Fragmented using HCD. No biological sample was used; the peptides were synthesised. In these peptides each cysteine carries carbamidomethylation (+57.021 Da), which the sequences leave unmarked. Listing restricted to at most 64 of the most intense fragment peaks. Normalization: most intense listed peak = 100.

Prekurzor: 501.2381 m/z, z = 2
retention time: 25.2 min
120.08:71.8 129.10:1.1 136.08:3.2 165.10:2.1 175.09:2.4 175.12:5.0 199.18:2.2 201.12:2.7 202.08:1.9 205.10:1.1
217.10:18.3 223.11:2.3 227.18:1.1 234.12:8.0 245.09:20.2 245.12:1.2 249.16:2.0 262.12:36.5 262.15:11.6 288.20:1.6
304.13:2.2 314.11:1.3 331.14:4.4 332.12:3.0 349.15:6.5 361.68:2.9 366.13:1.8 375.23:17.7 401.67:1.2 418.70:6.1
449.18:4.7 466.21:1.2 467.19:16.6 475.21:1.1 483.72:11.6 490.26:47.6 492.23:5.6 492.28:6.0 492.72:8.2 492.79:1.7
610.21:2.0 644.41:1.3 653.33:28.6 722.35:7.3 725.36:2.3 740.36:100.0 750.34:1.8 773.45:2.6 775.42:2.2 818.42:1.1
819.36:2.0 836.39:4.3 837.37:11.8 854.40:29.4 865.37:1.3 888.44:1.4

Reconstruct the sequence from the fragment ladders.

The precursor's neutral mass is 1000.462 Da, given m/z 501.2381 and charge 2+.

Start at 19.018 (water plus a proton) and follow the y series from the C-terminus:
y1 175.12: +156.10 = R
y2 262.15: +87.03 = S
y3 375.23: +113.08 = L/I
y4 490.26: +115.03 = D
y5 653.33: +163.07 = Y
y6 740.36: +87.03 = S
y7 854.40: +114.04 = N
MH+ - last y ion: 147.07 = F

Beginning at a proton (1.007), read the b ions from the N-terminus:
b2 262.12: +261.11 = perhaps F + N (order unknown)
b3 349.15: +87.03 = S

We match the spectrum to FNSYDISR, calculated mass 1000.461 Da. The steps do not tell L from I, so the letters chosen there are not shown by the ladders.

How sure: very strong, 99%
Matched peaks: imm. F at 120.08; imm. Y at 136.08; y1+ at 175.12; internal IS at 201.12; internal NS at 202.08; a2+ at 234.12; b2-NH3+ at 245.09; y2-NH3+ at 245.12; b2+ at 262.12; y2+ at 262.15; b3-H2O+ at 331.14; b3-NH3+ at 332.12; b3+ at 349.15; y6-H2O++ at 361.68; internal SYD at 366.13; y3+ at 375.23; y7-H2O++ at 418.70; y4+ at 490.26; prec-H2O++ at 492.23; b5-NH3+ at 610.21; y5+ at 653.33; y6-H2O+ at 722.35; y6+ at 740.36; y7-H2O+ at 836.39; y7-NH3+ at 837.37; y7+ at 854.40